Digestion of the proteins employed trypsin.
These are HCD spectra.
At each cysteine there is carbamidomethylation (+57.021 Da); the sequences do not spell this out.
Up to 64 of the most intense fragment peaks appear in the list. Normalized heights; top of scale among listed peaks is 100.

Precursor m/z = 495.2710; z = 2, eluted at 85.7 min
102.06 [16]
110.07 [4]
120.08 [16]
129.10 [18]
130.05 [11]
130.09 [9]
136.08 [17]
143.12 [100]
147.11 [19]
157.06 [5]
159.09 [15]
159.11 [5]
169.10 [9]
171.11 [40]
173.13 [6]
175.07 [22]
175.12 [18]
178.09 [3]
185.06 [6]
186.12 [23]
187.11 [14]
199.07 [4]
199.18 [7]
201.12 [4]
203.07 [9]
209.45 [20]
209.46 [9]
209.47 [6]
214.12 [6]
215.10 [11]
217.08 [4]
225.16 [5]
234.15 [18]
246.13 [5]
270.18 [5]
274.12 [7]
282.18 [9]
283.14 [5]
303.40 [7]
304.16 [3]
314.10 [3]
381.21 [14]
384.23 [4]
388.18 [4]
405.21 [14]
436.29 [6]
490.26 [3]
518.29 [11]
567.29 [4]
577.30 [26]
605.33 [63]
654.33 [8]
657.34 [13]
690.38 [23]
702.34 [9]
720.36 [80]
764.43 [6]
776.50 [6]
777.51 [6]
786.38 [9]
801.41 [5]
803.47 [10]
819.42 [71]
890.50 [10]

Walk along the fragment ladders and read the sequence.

The neutral mass of the precursor (m/z 495.2710, 2+) is 988.527 Da.

Take water plus a proton (19.018) as the start and read the y series from the C-terminus:
y1 175.12: +156.10 = R
y2 304.16: +129.04 = E
y3 405.21: +101.05 = T
y4 518.29: +113.08 = L/I
y5 605.33: +87.04 = S
y6 720.36: +115.03 = D
y7 819.42: +99.06 = V
What remains between the final y ion and the whole peptide (MH+)? 170.11 = a gap that could be A + V, or G + L/I

b ions read from the N-terminal end; the starting point is a proton (1.007):
b2 171.11: +170.10 = a gap that could be A + V, or G + L/I
b3 270.18: +99.07 = V

The steps fix [170.10]VDSLTER, where a mass stands for residues that they leave open. L = Leu or Ile.

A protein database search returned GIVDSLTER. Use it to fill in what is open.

170.10 Da is GI, whose residues add up to 170.106.
The whole peptide comes to 988.519 Da, against 988.527 measured.

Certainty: confident, 99%
Assignments:
102.06,imm. E
143.12,a2
171.11,b2
173.13,internal SL-CO
175.07,internal DS-CO
175.12,y1
185.06,internal DS-H2O
187.11,internal VD-CO
201.12,internal SL
203.07,internal DS
215.10,internal VD
270.18,b3
304.16,y2
388.18,y3-NH3
405.21,y3
518.29,y4
605.33,y5
702.34,y6-H2O
720.36,y6
801.41,y7-H2O
819.42,y7